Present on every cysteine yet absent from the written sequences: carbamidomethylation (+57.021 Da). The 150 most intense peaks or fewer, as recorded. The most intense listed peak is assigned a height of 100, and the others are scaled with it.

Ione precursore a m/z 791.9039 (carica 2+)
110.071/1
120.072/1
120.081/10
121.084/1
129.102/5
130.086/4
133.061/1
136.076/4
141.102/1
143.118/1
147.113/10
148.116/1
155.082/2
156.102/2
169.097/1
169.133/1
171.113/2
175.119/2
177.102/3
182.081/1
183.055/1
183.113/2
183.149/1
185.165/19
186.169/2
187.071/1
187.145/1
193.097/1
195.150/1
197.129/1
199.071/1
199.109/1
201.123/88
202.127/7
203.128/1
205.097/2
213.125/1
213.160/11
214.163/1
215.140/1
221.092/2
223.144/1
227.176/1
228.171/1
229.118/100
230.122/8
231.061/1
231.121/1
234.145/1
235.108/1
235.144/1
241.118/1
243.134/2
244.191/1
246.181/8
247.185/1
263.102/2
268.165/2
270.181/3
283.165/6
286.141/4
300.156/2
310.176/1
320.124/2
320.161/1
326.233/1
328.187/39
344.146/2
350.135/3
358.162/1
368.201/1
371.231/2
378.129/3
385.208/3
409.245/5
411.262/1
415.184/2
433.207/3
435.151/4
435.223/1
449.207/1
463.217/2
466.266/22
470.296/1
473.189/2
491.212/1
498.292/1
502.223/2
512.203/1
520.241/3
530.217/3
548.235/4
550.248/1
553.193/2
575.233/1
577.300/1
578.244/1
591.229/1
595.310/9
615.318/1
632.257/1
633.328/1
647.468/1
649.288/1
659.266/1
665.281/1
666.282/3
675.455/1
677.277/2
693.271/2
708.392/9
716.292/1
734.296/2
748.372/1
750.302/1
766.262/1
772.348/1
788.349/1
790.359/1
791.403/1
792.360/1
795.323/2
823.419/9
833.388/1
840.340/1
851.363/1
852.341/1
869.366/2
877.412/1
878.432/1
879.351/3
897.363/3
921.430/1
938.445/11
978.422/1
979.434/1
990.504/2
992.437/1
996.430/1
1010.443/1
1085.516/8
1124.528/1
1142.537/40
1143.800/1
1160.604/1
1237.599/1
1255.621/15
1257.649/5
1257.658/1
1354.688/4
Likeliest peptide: DIVLGFDDLEGYVK (99%)
Molecular formula: C73H111N15O24; Calculated monoisotopic mass: 1581.7926 Da; Mass error: +0.4 ppm; Intensity explained: 82%; Bond coverage: 12 of 13; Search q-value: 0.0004; Precursor neutral mass: 1581.793 Da
What each peak is:
  120.08 Imm-F
  121.08 Imm-F M+1
  129.10 y1-H2O+
  130.09 y1-NH3+
  136.08 Imm-Y
  143.12 internal LG-CO
  147.11 y1+
  148.12 y1+ M+1
  171.11 internal LG
  177.10 internal GF-CO
  185.17 internal IV-CO
  186.17 internal IV-CO M+1
  187.07 internal EG
  193.10 internal GY-CO
  201.12 a2+
  202.13 a2+ M+1
  203.13 a2+ M+2
  205.10 internal GF
  213.16 internal IV
  214.16 internal IV M+1
  215.14 internal LE-CO
  221.09 internal GY
  228.17 y2-H2O+
  229.12 b2+
  230.12 b2+ M+1
  231.06 internal DD
  235.11 internal FD-CO
  243.13 internal LE
  246.18 y2+
  247.19 y2+ M+1
  263.10 internal FD
  270.18 internal VLG
  300.16 internal LEG
  310.18 b3-H2O+
  320.12 internal GFD
  320.16 internal GYV
  328.19 b3+
  344.15 internal DDL
  350.14 internal EGY
  358.16 internal DLE
  378.13 internal FDD
  409.25 y3+
  415.18 internal DLEG
  433.21 internal LGFD
  435.15 internal GFDD
  463.22 internal LEGY
  466.27 y4+
  470.30 a5+
  473.19 internal DDLE
  491.21 internal FDDL
  498.29 b5+
  577.30 y5-H2O+
  595.31 y5+
  708.39 y6+
  823.42 y7+
  938.45 y8+
  1085.52 y9+
  1124.53 y10-H2O+
  1142.54 y10+
  1255.62 y11+
  1354.69 y12+

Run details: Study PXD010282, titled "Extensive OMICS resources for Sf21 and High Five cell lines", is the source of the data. Species listed for the study: Spodoptera frugiperda and Trichoplusia ni. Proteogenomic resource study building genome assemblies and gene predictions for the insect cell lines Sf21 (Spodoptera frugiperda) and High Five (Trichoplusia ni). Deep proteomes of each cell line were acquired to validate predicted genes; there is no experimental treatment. Recorded for this sample: strain: Sf21; material: cells; extract: tryptic peptides, high pH reversed-phase prefractionated; method: MaxQuant Andromeda peak list, HCD FTMS. Protein digestion was performed with trypsin. Note that fragments of known charge are reported as if singly charged.